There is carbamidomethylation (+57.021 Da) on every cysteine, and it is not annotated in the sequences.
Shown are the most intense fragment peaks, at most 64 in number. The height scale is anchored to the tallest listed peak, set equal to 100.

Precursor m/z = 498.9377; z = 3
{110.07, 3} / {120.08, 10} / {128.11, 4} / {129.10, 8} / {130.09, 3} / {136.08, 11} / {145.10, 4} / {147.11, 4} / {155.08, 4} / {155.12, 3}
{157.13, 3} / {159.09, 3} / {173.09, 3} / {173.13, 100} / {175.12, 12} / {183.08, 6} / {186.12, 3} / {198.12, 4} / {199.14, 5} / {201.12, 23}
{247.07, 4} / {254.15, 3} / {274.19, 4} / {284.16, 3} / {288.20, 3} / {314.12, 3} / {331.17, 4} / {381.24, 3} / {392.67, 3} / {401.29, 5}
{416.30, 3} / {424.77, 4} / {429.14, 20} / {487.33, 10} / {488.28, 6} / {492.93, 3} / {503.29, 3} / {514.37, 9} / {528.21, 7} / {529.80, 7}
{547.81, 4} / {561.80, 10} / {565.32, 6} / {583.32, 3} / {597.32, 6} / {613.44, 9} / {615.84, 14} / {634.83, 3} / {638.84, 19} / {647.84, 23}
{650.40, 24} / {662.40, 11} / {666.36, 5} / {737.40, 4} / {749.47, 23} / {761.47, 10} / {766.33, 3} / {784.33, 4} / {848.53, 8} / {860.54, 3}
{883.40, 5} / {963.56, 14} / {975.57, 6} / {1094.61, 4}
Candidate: TVT[+27.9949]AMDVVYALKR (60%); alternatively something else (40%)
Observed mass: 1493.791 Da
Peak assignments: 136.08: Y immonium | 173.13: a2 | 175.12: y1 | 199.14: int(VV) | 201.12: b2 | 247.07: int(MD) | 416.30: y3 | 424.77: y7 2+ | 487.33: y4 | 492.93: prec-H2O 3+ | 547.81: y9 2+ | 583.32: y10 2+ | 638.84: y11-H2O 2+ | 647.84: y11 2+ | 650.40: y5 | 749.47: y6 | 848.53: y7 | 963.56: y8 | 1094.61: y9

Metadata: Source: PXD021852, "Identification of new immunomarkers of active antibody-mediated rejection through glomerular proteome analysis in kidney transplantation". Sample species: Homo sapiens. Experimental condition: material: laser-microdissected glomeruli from FFPE kidney allograft biopsy. Digested with trypsin. Spectra from Orbitrap Fusion Lumos.